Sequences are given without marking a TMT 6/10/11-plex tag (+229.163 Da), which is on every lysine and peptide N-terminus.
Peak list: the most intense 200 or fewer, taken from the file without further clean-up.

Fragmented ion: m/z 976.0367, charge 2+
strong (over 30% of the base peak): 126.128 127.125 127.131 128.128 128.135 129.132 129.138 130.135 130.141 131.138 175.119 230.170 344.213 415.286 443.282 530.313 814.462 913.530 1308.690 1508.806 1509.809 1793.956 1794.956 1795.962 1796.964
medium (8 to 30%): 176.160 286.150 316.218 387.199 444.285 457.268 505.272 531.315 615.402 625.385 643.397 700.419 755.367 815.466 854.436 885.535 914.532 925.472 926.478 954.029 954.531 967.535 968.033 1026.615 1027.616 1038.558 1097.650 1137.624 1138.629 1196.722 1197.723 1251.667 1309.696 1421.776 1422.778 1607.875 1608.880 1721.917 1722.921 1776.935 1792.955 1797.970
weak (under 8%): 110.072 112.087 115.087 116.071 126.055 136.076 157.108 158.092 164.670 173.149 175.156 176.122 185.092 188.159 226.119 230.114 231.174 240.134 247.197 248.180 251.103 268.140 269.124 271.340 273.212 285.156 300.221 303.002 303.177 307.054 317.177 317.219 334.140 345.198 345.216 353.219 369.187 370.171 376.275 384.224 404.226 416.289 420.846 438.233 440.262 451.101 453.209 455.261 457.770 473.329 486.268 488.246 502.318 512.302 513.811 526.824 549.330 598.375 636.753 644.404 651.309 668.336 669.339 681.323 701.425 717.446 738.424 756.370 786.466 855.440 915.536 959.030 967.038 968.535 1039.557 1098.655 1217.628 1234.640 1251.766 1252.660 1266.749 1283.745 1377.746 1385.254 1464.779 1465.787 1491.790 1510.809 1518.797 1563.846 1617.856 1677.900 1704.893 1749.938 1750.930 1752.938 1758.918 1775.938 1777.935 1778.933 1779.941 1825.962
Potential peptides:
  NVSLGNVLAVSYTTQR [secure]
Elemental formula: C82[13C]4H144N23[15N]O27; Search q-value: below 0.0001; Observed mass: 1950.059 Da
Assignments:
175.119,y_1
303.177,y_2
404.226,y_3
505.272,y_4
668.336,y_5
755.367,y_6
854.436,y_7
925.472,y_8
1038.558,y_9
1137.624,y_10
1251.667,y_11
1308.690,y_12
1421.776,y_13
1508.806,y_14
1607.875,y_15
344.213,b_1
443.282,b_2
530.313,b_3
643.397,b_4
700.419,b_5
814.462,b_6
913.530,b_7
1026.615,b_8
1097.650,b_9
1196.722,b_10
1283.745,b_11
157.108,y_1-18
158.092,y_1-17
286.150,y_2-17
387.199,y_3-17
488.246,y_4-17
651.309,y_5-17
1234.640,y_11-17
1491.790,y_14-17
512.302,b_3-18
625.385,b_4-18
316.218,a_1
415.286,a_2
502.318,a_3
615.402,a_4
786.466,a_6
885.535,a_7
967.038,parent-18(2+)
967.535,parent-17(2+)
230.114,int(TQ)
251.103,int(SY)
285.156,int(LGN)
384.224,int(LGNV)
112.087,imm(R-17)
136.076,imm(Y)
230.170,tag ion
126.128,reporter ion
127.125,reporter ion
127.131,reporter ion
128.128,reporter ion
128.135,reporter ion
129.132,reporter ion
129.138,reporter ion
130.135,reporter ion
130.141,reporter ion
131.138,reporter ion
176.122,y_1 13C
231.174,tag ion 13C
317.219,a_1 13C
345.216,b_1 13C
416.289,a_2 13C
444.285,b_2 13C
531.315,b_3 13C
644.404,b_4 13C
669.339,y_5 13C
701.425,b_5 13C
756.370,y_6 13C
815.466,b_6 13C
855.440,y_7 13C
914.532,b_7 13C
915.536,b_7 13C2
926.478,y_8 13C
968.033,parent-17(2+) 13C
968.535,parent-17(2+) 13C2
1027.616,b_8 13C
1039.557,y_9 13C
1098.655,b_9 13C
1138.629,y_10 13C
1197.723,b_10 13C
1252.660,y_11 13C
1309.696,y_12 13C
1422.778,y_13 13C
1509.809,y_14 13C
1510.809,y_14 13C2
1608.880,y_15 13C

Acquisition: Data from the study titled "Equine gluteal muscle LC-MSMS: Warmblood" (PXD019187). The sample comes from Equus caballus. Conditions of this sample: strain: Warmblood; material: gluteus medius muscle; mixed groups: myofibrillar myopathy and control horses in one TMT10 set; extract: RIPA buffer protein extract, tryptic peptides. The peptides come from proteins digested with trypsin. MS/MS acquired on Q Exactive HF.